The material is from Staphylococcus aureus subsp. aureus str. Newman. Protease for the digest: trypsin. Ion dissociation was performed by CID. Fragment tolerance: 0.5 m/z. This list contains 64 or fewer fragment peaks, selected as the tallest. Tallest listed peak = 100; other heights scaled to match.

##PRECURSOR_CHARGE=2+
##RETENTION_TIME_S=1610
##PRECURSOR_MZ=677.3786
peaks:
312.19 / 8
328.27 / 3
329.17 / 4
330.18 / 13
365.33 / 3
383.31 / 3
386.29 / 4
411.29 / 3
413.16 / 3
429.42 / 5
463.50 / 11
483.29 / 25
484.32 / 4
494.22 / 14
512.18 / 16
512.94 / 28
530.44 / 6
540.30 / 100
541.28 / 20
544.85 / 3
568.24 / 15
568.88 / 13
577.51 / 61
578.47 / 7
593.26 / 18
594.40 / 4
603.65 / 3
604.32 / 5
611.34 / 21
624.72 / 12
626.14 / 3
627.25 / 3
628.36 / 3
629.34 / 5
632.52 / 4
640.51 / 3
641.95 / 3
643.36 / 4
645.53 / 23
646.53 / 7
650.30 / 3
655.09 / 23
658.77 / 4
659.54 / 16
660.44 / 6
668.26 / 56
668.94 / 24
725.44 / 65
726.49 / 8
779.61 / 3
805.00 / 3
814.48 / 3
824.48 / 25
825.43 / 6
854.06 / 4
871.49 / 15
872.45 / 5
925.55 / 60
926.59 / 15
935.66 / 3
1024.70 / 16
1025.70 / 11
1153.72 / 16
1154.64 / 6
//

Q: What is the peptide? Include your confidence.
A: TVEVTVK[Carbamidomethyl]GPGPGR
Confidence: strong

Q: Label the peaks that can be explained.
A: 329.17 [y3+]; 386.29 [y4+]; 483.29 [y5+]; 540.30 [y6+]; 725.44 [y7+]; 824.48 [y8+]; 925.55 [y9+]; 463.50 [y9++]; 1024.70 [y10+]; 512.94 [y10++]; 1153.72 [y11+]; 577.51 [y11++]; 330.18 [b3+]; 530.44 [b5+]; 629.34 [b6+]; 814.48 [b7+]; 871.49 [b8+]; 411.29 [b4-H2O+]; 611.34 [b6-H2O+]; 668.26 [precursor-H2O++]; 484.32 [y5+ isotope]; 541.28 [y6+ isotope]; 726.49 [y7+ isotope]; 825.43 [y8+ isotope]; 872.45 [b8+ isotope]; 926.59 [y9+ isotope]; 1025.70 [y10+ isotope]; 1154.64 [y11+ isotope]

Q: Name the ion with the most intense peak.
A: Identity of m/z 540.30: y6+ - the last 6 residues (GPGPGR), charge 1+.

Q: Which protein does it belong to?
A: Small ribosomal subunit protein uS11 (rpsK, A6QJ67), residues 81 to 93.

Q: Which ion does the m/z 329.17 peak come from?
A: m/z 329.17 corresponds to y3+, i.e. the last 3 residues (PGR), charge 1+.